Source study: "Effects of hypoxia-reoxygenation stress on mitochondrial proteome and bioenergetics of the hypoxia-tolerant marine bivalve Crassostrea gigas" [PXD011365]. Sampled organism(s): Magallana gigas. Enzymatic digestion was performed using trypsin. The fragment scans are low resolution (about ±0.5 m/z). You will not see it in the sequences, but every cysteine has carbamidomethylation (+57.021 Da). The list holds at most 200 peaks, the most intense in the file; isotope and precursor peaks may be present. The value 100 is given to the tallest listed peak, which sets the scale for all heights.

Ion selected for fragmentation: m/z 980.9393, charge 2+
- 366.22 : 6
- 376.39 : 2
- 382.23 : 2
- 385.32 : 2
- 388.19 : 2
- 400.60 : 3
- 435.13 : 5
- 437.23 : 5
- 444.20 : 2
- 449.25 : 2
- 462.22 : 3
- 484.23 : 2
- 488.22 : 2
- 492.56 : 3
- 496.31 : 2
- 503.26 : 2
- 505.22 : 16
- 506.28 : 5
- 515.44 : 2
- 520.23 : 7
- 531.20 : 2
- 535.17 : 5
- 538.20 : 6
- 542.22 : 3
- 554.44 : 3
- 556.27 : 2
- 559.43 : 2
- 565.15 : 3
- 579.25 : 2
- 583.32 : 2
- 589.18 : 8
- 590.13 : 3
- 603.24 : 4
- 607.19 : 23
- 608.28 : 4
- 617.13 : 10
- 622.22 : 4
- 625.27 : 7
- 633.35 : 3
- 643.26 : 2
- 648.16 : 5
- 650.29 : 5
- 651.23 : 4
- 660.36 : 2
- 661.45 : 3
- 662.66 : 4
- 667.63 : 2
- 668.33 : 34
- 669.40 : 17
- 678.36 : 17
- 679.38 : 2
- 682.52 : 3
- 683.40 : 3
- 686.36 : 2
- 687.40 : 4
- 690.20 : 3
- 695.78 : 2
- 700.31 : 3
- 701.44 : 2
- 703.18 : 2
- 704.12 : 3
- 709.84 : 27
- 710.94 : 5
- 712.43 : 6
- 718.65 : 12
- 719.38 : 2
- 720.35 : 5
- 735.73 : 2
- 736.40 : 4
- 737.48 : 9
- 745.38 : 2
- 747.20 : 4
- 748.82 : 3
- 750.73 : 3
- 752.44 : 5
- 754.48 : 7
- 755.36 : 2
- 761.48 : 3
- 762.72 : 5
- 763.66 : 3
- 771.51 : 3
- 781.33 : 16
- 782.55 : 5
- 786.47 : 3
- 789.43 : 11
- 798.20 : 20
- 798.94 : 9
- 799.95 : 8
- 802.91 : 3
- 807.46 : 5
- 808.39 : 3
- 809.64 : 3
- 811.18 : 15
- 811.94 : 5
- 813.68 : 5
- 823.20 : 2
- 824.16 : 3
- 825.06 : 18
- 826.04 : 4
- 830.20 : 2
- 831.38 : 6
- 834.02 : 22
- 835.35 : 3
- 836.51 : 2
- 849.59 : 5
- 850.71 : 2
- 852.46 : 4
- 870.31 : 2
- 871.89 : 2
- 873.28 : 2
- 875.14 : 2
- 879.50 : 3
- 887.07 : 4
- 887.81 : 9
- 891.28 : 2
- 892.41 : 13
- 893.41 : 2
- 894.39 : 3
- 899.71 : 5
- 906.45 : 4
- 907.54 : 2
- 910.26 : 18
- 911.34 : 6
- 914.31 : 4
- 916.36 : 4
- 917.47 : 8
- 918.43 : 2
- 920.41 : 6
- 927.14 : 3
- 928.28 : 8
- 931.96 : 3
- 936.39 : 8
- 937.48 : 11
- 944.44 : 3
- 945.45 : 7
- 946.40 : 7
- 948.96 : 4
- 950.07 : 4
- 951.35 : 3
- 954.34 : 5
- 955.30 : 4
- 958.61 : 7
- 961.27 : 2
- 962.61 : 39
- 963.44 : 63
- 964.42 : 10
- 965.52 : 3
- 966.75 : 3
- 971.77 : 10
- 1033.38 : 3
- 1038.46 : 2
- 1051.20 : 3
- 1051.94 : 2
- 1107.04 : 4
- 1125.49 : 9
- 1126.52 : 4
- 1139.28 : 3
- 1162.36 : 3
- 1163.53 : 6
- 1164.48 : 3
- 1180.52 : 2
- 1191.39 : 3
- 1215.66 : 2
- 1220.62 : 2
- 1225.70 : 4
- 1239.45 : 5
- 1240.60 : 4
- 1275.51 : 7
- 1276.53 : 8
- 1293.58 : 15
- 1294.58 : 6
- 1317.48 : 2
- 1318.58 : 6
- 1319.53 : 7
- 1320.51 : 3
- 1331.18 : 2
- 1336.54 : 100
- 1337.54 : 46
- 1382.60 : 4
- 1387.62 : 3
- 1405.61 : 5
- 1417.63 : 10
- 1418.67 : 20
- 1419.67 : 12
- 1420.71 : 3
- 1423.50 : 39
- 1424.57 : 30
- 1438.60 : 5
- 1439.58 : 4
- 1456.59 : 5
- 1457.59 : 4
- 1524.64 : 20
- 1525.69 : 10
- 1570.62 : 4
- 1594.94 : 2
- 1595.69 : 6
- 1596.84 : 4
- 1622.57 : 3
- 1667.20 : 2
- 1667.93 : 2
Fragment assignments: y(4) (505.22); y(5) (668.33); y(6) (781.33); y(7) (910.26); y(8) (1038.46); y(9) (1125.49); y(11) (1336.54); y(12) (1423.50); y(13) (1524.64); y(14) (1595.69); y(14)^2+ (798.20); y(15)^2+ (834.02); b(4) (437.23); b(5) (538.20); b(6) (625.27); b(11) (1180.52); b(12) (1293.58); b(13) (1456.59); b(14) (1570.62); y(5)-H2O (650.29); y(7)-H2O (892.41); y(11)-H2O (1318.58); y(11)-NH3 (1319.53); y(12)-H2O (1405.61); y(14)-H2O^2+ (789.43); y(15)-H2O^2+ (825.06); b(6)-H2O (607.19); b(10)-H2O (1033.38); b(12)-H2O (1275.51); b(12)-NH3 (1276.53); b(13)-H2O (1438.60); precursor-H2O^2+ (971.77); y(4) isotope (506.28); b(6)-H2O isotope (608.28); y(5) isotope (669.40); y(7) isotope (911.34); y(9) isotope (1126.52); b(12) isotope (1294.58); y(11)-NH3 isotope (1320.51); y(11) isotope (1337.54); y(12) isotope (1424.57); b(13) isotope (1457.59); y(13) isotope (1525.69); y(14) isotope (1596.84)
Putative IDs:
#1 MYAATSPNSQEIYNTDR (prob. 98%)
PTMs: none | Chemical formula: C82H125N23O31S | Backbone bonds with an ion: 12 of 16 | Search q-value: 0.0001